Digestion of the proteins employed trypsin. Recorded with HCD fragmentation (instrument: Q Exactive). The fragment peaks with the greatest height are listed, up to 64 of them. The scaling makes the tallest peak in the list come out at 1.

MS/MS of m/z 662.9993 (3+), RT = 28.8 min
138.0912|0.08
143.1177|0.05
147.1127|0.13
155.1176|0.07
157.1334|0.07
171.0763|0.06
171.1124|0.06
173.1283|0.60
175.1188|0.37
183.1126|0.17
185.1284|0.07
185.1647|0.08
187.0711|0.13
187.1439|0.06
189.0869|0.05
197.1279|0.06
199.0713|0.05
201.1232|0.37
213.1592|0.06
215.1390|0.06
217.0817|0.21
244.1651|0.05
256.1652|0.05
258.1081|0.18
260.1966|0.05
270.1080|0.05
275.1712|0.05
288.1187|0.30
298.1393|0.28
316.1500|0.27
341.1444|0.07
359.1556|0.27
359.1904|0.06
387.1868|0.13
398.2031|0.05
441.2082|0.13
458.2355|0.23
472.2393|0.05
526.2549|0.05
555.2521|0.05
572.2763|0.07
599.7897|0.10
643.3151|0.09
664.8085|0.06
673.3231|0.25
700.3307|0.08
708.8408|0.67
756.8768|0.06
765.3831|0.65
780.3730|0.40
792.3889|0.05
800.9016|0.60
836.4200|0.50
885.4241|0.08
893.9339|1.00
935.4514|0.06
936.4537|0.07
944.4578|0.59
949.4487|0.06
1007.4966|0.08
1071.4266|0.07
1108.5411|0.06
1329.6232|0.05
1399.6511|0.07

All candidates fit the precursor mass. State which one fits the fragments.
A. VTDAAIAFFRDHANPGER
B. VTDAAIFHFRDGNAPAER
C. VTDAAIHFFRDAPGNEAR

Answer: A

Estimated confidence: 0.99
Peaks accounted for: internal AI-CO 157.1334 | a2 173.1283 | y1 175.1188 | b2-H2O 183.1126 | internal AI 185.1284 | internal DA 187.0711 | internal TD-CO 189.0869 | internal TD-H2O 199.0713 | b2 201.1232 | internal TD 217.0817 | internal AAI 256.1652 | internal DAA 258.1081 | internal TDA-H2O 270.1080 | internal TDA 288.1187 | b3-H2O 298.1393 | b3 316.1500 | internal TDAA 359.1556 | a4 359.1904 | b4 387.1868 | y4-NH3 441.2082 | y4 458.2355 | y9^2 526.2549 | y5-NH3 555.2521 | y5 572.2763 | y10^2 599.7897 | y6 643.3151 | y11-NH3^2 664.8085 | y11^2 673.3231 | y12-NH3^2 700.3307 | y12^2 708.8408 | b14^2 765.3831 | y7 780.3730 | y14-NH3^2 792.3889 | y14^2 800.9016 | y15^2 836.4200 | y16-NH3^2 885.4241 | y16^2 893.9339 | y17-H2O^2 935.4514 | y17^2 944.4578 | y12-NH3 1399.6511